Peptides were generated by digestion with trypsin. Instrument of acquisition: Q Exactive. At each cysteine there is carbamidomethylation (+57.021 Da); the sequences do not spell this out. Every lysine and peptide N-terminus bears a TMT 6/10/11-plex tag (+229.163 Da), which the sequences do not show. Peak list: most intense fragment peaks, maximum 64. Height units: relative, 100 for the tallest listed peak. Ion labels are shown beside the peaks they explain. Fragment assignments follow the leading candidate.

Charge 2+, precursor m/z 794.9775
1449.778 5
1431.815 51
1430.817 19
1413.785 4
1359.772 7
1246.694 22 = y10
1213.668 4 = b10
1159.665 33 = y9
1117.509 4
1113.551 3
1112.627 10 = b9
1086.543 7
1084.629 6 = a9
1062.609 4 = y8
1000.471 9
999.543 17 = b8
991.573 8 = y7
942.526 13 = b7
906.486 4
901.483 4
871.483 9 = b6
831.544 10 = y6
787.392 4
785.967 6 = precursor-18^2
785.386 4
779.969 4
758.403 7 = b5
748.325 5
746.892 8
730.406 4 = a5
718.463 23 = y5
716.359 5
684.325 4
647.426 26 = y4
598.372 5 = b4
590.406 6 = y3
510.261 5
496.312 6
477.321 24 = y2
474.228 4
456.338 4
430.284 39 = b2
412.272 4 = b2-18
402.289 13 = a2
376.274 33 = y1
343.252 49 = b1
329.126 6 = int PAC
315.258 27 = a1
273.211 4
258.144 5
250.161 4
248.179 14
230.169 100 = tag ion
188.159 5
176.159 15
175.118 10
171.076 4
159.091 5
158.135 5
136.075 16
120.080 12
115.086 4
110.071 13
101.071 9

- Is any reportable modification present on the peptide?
  No modification to report.

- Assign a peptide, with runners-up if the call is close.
  LSPACLAGITK
Confidence in the match: 0.99
Alternative assignments: -

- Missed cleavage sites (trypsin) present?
  There are none.

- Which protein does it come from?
  EF-hand domain-containing protein (NEMVEDRAFT_v1g81972, A7RI54), residues 105 to 115.

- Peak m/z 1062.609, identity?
  What appears at m/z 1062.609 is y8, namely the last 8 residues (ACLAGITK), charge 1+.